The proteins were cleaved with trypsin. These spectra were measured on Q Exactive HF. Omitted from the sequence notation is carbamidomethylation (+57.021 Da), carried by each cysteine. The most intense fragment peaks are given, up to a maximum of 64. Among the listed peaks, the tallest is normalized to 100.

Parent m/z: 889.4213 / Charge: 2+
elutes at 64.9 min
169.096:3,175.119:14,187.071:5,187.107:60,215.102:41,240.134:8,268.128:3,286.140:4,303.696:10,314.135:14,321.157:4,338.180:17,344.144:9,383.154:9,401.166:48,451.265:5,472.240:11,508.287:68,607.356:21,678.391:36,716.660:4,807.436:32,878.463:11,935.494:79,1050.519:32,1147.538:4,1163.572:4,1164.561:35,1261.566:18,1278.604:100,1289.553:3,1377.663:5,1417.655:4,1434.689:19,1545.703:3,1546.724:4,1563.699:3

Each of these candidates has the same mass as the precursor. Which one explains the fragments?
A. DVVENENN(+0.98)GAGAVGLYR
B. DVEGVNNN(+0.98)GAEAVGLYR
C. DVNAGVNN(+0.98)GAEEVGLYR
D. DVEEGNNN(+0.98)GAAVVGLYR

Pick B, DVEGVNNN(+0.98)GAEAVGLYR. The number of matched b and y ions is 7 for A, 17 for B, 6 for C and 8 for D.

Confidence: near certain, 99%
Marked peaks:
y1 175.119
y2 338.180
y3 451.265
y4 508.287
y5 607.356
y6 678.391
y7 807.436
y8 878.463
y9 935.494
y10 1050.519
y11 1164.561
y12 1278.604
y13 1377.663
y14 1434.689
b2 215.102
b3 344.144
b4 401.166
y2-NH3 321.157
y11-NH3 1147.538
y12-NH3 1261.566
y14-NH3 1417.655
y15-NH3 1546.724
b4-H2O 383.154
a2 187.107
int. EG 187.071
int. VEG-H2O 268.128
int. VEG 286.140